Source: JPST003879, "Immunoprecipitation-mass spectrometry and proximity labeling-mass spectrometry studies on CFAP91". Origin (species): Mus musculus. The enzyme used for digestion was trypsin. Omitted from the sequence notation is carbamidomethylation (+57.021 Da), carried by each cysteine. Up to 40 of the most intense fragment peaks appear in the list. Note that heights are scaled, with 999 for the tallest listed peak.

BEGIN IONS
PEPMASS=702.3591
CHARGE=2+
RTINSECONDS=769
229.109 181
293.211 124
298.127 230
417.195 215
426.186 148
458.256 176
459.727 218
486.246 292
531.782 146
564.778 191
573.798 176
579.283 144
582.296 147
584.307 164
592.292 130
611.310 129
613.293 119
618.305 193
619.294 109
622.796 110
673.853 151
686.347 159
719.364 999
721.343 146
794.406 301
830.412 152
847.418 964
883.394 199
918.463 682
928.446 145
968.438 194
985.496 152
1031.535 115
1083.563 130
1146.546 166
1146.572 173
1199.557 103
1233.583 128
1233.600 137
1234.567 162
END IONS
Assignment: GISDLAQHYLMR
Posterior probability: 0.99
PTMs: none
Precursor mass error: +0.7 ppm
Intensity explained: 49%
Protein match: T-complex protein 1 subunit gamma (Cct3, P80318)
Species: Mus musculus
Observed mass: 1402.704 Da
Peak identities:
  459.73 y7^2+
  564.78 y9-H2O^2+
  573.80 y9^2+
  582.30 y4
  673.85 y11^2+
  719.36 y5
  830.41 y6-NH3
  847.42 y6
  918.46 y7
  968.44 b9-NH3
  1031.54 y8
  1146.57 y9
  1233.60 y10